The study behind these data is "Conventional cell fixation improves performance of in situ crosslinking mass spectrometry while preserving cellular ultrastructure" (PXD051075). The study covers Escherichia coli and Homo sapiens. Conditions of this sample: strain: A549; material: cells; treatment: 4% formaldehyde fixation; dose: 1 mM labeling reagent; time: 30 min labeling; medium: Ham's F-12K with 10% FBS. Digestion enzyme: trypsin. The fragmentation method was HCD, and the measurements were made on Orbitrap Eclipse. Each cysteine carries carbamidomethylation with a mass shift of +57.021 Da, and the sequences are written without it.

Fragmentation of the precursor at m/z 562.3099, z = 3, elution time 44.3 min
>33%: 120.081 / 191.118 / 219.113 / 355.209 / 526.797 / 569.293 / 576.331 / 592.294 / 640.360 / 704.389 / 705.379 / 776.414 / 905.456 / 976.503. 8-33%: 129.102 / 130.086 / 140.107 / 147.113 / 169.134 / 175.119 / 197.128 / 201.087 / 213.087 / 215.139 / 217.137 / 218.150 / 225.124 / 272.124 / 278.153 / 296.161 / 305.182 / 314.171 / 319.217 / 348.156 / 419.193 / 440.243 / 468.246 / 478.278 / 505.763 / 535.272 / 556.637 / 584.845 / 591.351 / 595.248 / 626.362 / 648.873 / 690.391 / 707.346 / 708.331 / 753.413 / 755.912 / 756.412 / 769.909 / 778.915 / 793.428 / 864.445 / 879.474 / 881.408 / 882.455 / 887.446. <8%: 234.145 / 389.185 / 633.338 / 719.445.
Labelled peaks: y1 +K at 147.113 | y2 +M at 278.153 | y5 +VQQ at 633.338 | b5++ at 355.209 | b8++ +TIE at 526.797 | b9++ +V at 576.331 | b10++ +Q at 640.360 | b11++ +Q at 704.389 | b12++ +M at 769.909 | y1-H2O at 129.102 | y1-NH3 at 130.086 | y3-NH3 at 389.185 | y12-H2O++ at 755.912 | b6-NH3 at 793.428 | precursor-NH3+++ at 556.637 | y12-H2O++ isotope at 756.412
Suggested sequence: RRK(+56.03)PDTIEVQQMK - 90%
Mods: propionylation on K3
Formula: C71H125N23O22S
Monoisotopic mass: 1683.9090 Da
Precursor error: -0.7 ppm
Explained intensity: 33%
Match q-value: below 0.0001
Observed mass: 1683.908 Da